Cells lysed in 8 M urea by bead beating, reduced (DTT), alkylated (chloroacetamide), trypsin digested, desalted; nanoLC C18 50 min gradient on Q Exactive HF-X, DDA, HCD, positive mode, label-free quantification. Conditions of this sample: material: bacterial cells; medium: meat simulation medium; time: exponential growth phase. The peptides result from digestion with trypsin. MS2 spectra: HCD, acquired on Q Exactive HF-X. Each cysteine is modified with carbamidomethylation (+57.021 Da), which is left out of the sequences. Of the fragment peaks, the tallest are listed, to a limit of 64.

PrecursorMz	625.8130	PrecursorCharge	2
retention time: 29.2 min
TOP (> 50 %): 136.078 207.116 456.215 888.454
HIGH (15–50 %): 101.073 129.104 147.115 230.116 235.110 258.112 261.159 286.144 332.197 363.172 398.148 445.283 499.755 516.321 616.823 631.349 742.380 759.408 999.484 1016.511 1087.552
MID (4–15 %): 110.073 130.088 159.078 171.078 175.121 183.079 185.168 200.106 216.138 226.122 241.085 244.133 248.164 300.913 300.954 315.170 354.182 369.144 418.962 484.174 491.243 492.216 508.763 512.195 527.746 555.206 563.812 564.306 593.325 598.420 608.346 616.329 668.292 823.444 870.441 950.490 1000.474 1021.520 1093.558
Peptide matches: {"YAQEQDALANK": 0.99}
Modified residues: none
Chemical formula: C53H83N15O20
Matched intensity: 65%
Bonds covered: 10 of 10
Observed mass: 1249.611 Da
Residues the ladder does not order: none
Peaks accounted for:
136.078: immonium Y
207.116: a2
888.454: y8
129.104: y1-18
332.197: y3
499.755: y9-18(2+)
101.073: immonium Q
235.110: b2
759.408: y7
631.349: y6
445.283: y4
1016.511: y9
261.159: y2
516.321: y5
147.115: y1
999.484: y9-17
363.172: b3
1087.552: y10
230.116: internal QE-28
742.380: y7-17
258.112: internal QE
200.106: internal AQ
130.088: y1-17
870.441: y8-18
492.216: b4
244.133: y2-17
315.170: y3-17
508.763: y9(2+)